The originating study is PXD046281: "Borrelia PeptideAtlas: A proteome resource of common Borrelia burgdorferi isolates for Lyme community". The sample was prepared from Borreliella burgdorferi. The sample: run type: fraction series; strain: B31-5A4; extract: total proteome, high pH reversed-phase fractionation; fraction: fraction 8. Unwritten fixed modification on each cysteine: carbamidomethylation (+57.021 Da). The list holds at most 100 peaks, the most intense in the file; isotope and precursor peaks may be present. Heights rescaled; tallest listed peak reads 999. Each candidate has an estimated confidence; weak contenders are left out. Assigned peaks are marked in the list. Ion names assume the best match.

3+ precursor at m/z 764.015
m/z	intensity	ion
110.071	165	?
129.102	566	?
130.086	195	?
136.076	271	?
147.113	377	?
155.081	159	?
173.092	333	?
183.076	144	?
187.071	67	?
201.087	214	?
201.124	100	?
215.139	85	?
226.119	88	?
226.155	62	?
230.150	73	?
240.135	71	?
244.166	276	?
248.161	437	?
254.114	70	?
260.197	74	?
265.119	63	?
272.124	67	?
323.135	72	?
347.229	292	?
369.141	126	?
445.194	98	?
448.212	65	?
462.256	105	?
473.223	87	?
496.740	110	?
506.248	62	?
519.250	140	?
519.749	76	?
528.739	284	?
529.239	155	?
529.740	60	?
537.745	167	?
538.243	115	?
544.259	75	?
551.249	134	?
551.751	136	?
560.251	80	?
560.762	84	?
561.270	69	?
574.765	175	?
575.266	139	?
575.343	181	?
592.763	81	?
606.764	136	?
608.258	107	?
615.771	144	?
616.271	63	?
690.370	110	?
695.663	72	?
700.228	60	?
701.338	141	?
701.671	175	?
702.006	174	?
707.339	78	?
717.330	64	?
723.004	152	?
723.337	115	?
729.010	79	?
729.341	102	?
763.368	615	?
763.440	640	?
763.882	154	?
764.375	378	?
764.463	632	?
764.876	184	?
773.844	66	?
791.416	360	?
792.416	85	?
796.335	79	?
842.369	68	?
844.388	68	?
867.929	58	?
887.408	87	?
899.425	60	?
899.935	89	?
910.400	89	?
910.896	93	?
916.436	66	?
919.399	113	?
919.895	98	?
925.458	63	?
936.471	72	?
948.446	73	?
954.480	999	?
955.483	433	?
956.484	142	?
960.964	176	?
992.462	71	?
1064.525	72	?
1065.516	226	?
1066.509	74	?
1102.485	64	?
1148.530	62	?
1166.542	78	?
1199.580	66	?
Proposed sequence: unidentified
Precursor neutral mass: 2289.023 Da